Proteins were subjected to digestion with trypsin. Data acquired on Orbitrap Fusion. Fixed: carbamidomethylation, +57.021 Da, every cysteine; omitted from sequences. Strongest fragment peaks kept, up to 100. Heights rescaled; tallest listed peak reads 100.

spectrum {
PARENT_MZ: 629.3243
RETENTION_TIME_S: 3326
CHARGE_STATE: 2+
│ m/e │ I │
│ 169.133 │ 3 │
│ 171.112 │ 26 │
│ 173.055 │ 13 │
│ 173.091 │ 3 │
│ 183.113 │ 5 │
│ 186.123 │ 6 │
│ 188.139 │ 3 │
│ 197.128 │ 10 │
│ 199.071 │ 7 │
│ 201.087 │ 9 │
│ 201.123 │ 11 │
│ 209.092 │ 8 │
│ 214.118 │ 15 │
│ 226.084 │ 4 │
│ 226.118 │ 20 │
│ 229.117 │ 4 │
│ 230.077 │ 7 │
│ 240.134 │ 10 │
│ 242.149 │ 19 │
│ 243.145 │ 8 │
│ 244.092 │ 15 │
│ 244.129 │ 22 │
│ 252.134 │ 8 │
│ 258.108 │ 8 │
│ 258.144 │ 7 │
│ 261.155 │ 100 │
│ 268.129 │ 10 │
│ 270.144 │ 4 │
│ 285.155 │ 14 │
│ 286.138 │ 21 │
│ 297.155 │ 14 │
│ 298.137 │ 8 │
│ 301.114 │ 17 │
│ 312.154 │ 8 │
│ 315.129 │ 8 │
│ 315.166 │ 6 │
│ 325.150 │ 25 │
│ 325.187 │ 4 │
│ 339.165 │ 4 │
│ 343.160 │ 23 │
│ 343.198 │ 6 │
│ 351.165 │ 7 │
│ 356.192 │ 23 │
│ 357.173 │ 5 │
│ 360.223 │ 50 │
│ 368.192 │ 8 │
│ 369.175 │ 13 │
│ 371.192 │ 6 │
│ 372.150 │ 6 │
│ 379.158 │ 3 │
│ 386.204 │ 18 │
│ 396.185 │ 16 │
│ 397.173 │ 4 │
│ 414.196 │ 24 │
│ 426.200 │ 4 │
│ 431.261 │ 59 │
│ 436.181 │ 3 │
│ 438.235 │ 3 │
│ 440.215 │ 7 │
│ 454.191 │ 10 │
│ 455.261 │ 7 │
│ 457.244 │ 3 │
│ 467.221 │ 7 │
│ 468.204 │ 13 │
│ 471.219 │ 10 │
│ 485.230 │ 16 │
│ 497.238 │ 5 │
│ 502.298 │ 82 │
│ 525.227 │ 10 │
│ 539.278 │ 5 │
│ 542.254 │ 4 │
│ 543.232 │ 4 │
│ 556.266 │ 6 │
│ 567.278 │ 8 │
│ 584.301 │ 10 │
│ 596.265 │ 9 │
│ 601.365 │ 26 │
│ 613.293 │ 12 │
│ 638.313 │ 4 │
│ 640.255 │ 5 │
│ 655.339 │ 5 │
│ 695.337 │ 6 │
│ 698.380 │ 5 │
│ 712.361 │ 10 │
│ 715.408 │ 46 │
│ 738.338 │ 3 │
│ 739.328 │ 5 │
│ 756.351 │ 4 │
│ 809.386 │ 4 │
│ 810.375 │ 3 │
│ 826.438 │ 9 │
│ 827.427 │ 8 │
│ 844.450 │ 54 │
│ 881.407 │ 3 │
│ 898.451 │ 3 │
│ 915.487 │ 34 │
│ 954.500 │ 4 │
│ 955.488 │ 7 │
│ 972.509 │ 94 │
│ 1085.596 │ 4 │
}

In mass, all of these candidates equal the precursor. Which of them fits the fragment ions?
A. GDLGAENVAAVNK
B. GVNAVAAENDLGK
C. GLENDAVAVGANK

A.

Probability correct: 0.99
Labelled peaks: {"y(2)": 261.155, "y(3)": 360.223, "y(4)": 431.261, "y(5)": 502.298, "y(6)": 601.365, "y(7)": 715.408, "y(8)": 844.450, "y(9)": 915.487, "y(10)": 972.509, "y(11)": 1085.596, "b(2)": 173.055, "b(3)": 286.138, "b(4)": 343.160, "b(5)": 414.196, "b(8)": 756.351, "y(2)-H2O": 243.145, "y(2)-NH3": 244.129, "y(3)-NH3": 343.198, "y(7)-NH3": 698.380, "y(8)-H2O": 826.438, "y(8)-NH3": 827.427, "y(10)-H2O": 954.500, "y(10)-NH3": 955.488, "b(3)-H2O": 268.129, "b(4)-H2O": 325.150, "b(5)-H2O": 396.185, "b(6)-H2O": 525.227, "b(7)-NH3": 640.255, "b(8)-H2O": 738.338, "b(8)-NH3": 739.328, "a(3)": 258.144, "a(4)": 315.166, "a(5)": 386.204, "internal LG": 171.112, "internal AE-CO": 173.091, "internal NV-CO": 186.123, "internal AE": 201.087, "internal DL-CO": 201.123, "internal NV": 214.118, "internal EN-H2O": 226.084, "internal DL": 229.117, "internal LGA": 242.149, "internal EN": 244.092, "internal GAE": 258.108, "internal NVA": 285.155, "internal AEN": 315.129, "internal NVAA": 356.192, "internal LGAE": 371.192, "internal GAEN": 372.150}